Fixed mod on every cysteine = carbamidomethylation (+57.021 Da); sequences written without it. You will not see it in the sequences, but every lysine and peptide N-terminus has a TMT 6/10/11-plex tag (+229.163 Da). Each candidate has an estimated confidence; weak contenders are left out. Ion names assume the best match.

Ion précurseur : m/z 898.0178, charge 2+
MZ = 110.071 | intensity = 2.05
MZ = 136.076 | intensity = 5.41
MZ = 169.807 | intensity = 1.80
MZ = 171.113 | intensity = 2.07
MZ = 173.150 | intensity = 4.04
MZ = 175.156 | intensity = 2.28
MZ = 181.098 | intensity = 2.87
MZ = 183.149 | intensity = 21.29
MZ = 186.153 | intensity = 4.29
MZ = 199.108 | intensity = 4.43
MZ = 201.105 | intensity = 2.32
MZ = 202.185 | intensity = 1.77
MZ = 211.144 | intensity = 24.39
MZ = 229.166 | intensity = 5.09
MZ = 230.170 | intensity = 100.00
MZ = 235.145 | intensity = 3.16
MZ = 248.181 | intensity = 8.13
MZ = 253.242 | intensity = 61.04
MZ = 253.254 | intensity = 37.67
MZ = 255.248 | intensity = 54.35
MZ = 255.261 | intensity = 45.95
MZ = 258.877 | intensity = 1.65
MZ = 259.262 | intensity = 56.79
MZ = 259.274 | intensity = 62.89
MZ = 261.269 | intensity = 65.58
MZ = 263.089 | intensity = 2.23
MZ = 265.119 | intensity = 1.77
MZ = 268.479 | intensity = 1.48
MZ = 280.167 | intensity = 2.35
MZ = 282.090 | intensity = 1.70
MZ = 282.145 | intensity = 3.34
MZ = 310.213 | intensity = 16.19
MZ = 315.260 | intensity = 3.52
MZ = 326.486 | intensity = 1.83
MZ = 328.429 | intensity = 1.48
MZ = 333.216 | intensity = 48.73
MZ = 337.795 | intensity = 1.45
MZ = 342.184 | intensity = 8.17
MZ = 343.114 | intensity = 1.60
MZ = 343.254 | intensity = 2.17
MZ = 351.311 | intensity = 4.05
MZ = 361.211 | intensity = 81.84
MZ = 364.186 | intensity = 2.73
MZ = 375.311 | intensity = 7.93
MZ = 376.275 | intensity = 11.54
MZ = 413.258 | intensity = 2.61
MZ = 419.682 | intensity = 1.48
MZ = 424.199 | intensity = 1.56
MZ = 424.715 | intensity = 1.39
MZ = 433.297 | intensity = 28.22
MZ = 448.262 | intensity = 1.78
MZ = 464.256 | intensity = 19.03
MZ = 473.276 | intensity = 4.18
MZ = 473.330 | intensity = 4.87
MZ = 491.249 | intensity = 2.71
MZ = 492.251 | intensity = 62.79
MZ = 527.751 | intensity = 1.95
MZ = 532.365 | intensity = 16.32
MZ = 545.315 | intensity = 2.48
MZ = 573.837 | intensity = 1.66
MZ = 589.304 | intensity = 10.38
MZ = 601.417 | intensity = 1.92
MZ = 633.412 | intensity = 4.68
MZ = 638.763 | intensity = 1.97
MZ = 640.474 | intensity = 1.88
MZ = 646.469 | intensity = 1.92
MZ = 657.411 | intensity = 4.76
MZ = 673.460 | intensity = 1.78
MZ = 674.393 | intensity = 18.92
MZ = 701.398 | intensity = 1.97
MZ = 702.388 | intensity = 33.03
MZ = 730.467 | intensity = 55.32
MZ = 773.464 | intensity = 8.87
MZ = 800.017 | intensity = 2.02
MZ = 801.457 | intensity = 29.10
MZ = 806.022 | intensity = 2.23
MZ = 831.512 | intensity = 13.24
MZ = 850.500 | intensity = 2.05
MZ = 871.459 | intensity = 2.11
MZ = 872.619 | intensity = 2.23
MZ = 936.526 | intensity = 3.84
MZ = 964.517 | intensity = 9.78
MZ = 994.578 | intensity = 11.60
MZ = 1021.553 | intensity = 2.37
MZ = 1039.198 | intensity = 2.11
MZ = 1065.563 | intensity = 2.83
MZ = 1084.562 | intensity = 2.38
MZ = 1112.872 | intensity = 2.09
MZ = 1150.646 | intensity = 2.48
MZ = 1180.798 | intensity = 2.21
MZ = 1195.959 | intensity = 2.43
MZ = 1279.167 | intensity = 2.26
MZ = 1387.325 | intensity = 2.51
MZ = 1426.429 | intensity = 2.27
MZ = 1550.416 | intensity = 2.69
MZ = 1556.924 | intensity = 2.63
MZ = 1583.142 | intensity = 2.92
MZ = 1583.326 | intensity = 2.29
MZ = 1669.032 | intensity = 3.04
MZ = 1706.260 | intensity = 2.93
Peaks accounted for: {"y1 +K": 376.275, "y2 +G": 433.297, "y3 +V": 532.365, "y4 +T": 633.412, "y5 +P": 730.467, "y6 +T": 831.512, "y7 +Y": 994.578, "b1 +M": 361.211, "b2 +M": 492.251, "b3 +P": 589.304, "b4 +I": 702.388, "b5 +V": 801.457, "b6 +Y": 964.517, "b7 +T": 1065.563, "a1": 333.216, "a2": 464.256, "a4": 674.393, "a5": 773.464, "a6": 936.526, "int. PIV": 310.213, "int. MPI": 342.184, "int. VYT": 364.186, "int. PIVY": 473.276, "immonium Y": 136.076, "tag ion": 230.170}
Interpretation: MMPIVYTPTVGK (99%)
Chemical formula: C77[13C]8H141N15[15N]2O20S2; Precursor mass error: +1.2 ppm; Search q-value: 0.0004; Protein: Malic enzyme (MGAL_10B040490, A0A8B6DP52); Location: 137-148; Observed mass: 1794.021 Da; Order not fixed by the main ion series: none

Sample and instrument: In terms of species, the sample is from Mytilus galloprovincialis. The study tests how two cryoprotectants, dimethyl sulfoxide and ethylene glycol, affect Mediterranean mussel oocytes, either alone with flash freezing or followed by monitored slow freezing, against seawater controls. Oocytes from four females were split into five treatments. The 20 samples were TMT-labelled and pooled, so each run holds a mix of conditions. The sample: material: oocytes; multiplexed conditions: seawater control, DMSO 1.5 M, ethylene glycol 1.5 M, each cryoprotectant with flash freezing or monitored slow freezing; fraction: 8. The digestion used trypsin. Spectrometer: LTQ Orbitrap Elite.